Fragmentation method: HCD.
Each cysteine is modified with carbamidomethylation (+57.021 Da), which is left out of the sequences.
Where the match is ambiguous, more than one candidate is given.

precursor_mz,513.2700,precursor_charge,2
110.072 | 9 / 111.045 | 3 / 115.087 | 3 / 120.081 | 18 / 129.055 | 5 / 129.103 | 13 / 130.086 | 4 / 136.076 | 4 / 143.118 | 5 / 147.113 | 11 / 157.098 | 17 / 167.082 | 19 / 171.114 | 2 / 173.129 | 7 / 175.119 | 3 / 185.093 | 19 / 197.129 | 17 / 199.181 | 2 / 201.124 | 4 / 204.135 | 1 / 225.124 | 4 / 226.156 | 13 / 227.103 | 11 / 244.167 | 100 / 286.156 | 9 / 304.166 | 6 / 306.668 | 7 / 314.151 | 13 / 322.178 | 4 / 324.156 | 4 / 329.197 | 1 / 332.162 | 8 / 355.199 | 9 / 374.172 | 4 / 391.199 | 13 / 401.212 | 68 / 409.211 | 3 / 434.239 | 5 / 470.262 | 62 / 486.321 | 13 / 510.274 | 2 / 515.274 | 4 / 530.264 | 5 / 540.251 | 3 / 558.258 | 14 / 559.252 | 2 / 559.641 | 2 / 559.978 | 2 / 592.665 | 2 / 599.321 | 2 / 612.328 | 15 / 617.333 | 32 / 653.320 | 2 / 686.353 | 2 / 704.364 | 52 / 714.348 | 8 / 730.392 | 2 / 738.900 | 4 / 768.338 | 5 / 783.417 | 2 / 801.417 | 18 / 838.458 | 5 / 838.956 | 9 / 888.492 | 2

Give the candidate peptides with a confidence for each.
[Gln->pyro-Glu]-QLPSFPEPK - confident, 99%

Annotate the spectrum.
147.113: y1+ +K
244.167: y2+ +P
470.262: y4+ +PE
617.333: y5+ +F
704.364: y6+ +S
801.417: y7+ +P
401.212: y7++
225.124: b2+ +[Gln->pyro-Glu]-QL
322.178: b3+ +P
409.211: b4+ +S
129.103: y1-H2O+
130.086: y1-NH3+
226.156: y2-H2O+
355.199: y3-H2O+
599.321: y5-H2O+
686.353: y6-H2O+
304.166: b3-H2O+
391.199: b4-H2O+
197.129: a2+
157.098: int PS-CO
167.082: int PS-H2O
185.093: int PS
227.103: int PE
314.151: int PSF-H2O
324.156: int PEP
332.162: int PSF
374.172: int FPE
558.258: int PSFPE
120.081: imm. F